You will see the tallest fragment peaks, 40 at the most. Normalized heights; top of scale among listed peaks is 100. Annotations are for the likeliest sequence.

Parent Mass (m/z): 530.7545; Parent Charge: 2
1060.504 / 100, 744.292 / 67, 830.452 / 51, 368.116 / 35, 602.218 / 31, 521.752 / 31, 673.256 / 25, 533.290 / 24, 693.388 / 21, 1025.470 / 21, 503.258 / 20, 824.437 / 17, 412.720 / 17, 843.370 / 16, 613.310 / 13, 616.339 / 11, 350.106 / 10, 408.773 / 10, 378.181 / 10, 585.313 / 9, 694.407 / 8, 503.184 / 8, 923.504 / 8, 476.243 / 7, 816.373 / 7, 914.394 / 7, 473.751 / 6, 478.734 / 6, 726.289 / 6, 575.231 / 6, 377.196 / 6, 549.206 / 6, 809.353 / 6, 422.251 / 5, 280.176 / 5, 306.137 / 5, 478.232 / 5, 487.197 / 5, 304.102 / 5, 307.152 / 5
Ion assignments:
| m/z | ion |
|---|---|
| 693.388 | y7 |
| 830.452 | y8 |
| 368.116 | b3 |
| 602.218 | b5 |
| 673.256 | b6 |
| 744.292 | b7 |
| 843.370 | b8 |
| 914.394 | b9 |
| 350.106 | b3-H2O |
| 726.289 | b7-H2O |
| 521.752 | prec-H2O²⁺ |
| 1060.504 | prec |
Best hit: DDHYAAAVAK, almost certain, 99%
Monoisotopic mass: 1059.4985 Da; Precursor mass error: -3.8 ppm; Cleavages seen: 7 of 9; Order not fixed by the main ion series: Y4-A5

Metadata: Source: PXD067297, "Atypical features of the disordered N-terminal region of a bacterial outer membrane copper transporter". The sample originates from Caulobacter vibrioides NA1000. Sample details: strain: NA1000; medium: PYE. Digested with trypsin. The experiment used timsTOF Pro as its mass spectrometer.